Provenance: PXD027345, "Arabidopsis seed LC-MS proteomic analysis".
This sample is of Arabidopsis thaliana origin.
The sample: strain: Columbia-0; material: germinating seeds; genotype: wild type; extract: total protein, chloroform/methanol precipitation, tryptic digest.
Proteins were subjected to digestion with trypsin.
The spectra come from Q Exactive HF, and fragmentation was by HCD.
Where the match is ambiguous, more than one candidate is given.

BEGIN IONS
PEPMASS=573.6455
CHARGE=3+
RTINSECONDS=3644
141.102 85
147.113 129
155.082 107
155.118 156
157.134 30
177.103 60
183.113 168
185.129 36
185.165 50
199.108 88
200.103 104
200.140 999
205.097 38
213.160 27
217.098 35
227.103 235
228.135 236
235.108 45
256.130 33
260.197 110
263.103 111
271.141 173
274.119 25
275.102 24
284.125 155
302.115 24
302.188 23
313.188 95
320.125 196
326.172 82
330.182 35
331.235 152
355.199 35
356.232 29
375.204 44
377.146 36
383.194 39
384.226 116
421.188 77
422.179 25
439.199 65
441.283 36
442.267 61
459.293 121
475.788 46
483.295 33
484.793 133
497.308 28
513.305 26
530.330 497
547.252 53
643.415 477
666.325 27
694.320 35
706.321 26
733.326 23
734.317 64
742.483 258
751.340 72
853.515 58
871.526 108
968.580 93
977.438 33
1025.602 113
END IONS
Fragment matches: 147.113 -> y1, 155.082 -> internal GP, 157.134 -> internal IA-CO, 177.103 -> internal GF-CO, 185.129 -> internal IA, 185.165 -> internal VI-CO, 199.108 -> internal PE-CO, 200.103 -> internal AQ, 200.140 -> a2, 205.097 -> internal GF, 213.160 -> internal VI, 227.103 -> internal PE, 228.135 -> b2, 235.108 -> internal FN(deam)-CO, 260.197 -> y2, 263.103 -> internal FN(deam), 271.141 -> internal AQA, 284.125 -> internal GPE, 313.188 -> internal IAQ, 320.125 -> internal FN(deam)G, 326.172 -> internal PEV, 331.235 -> y3, 375.204 -> b3, 377.146 -> internal N(deam)GFG, 383.194 -> internal GPEV, 384.226 -> internal IAQA, 441.283 -> y4-H2O, 442.267 -> y4-NH3, 459.293 -> y4, 475.788 -> y9-H2O++, 484.793 -> y9++, 513.305 -> y10++, 530.330 -> y5, 547.252 -> b5, 643.415 -> y6, 666.325 -> a6, 694.320 -> b6, 733.326 -> b7-H2O, 734.317 -> b7-NH3, 742.483 -> y7, 751.340 -> b7, 853.515 -> y8-H2O, 871.526 -> y8, 968.580 -> y9, 977.438 -> b9, 1025.602 -> y10
Leading candidate: NIFN(deam)GFGPEVIAQALK - fairly confident
PTMs: deamidation on N4 | Molecular formula: C80H123N19O23 | Precursor mass error: +6.2 ppm | Intensity explained: 86% | Bond coverage: 13 of 15 | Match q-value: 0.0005 | Measured neutral mass: 1717.915 Da | Residues whose order the peaks leave open: N1-I2, N4-G5